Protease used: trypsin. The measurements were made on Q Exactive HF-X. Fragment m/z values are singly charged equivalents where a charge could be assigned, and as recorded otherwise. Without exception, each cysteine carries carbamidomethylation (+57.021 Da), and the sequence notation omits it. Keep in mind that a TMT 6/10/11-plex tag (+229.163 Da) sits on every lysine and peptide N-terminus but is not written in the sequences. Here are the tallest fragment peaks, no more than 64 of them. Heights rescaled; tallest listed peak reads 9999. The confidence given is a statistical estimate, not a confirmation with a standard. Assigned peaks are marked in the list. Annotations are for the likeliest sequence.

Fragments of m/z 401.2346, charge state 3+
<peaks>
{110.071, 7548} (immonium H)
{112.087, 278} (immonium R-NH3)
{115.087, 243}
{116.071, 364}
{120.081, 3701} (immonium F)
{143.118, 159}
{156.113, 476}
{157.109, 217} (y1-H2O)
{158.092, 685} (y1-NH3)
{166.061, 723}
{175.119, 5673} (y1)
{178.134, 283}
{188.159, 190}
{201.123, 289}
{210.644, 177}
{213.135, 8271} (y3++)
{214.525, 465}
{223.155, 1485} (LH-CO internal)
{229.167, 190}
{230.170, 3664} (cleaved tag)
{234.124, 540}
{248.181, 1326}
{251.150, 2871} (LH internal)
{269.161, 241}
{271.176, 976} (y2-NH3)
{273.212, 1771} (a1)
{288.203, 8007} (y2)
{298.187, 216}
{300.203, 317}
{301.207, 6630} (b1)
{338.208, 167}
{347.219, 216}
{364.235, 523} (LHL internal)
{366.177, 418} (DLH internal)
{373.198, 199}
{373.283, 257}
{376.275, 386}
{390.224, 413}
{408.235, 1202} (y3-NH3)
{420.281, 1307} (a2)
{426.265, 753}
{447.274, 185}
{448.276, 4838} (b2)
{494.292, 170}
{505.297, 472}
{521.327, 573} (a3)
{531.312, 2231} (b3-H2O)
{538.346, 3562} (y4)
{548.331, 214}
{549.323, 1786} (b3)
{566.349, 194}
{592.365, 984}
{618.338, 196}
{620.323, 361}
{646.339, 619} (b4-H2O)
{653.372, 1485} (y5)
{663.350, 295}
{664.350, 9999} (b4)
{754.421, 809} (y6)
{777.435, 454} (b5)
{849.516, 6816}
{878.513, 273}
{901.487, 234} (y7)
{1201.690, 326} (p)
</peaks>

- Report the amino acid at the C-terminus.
  R = arginine.

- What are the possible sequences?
  AFTDLHLR
How sure: very high, 99%

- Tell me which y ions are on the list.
  y1, y2, y3, y4, y5, y6 and y7.

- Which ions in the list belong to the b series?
  b1, b2, b3, b4 and b5.

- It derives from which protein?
  Apolipoprotein B-100 (APOB, P04114), residues 3982 to 3989.

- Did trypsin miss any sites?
  Zero missed sites.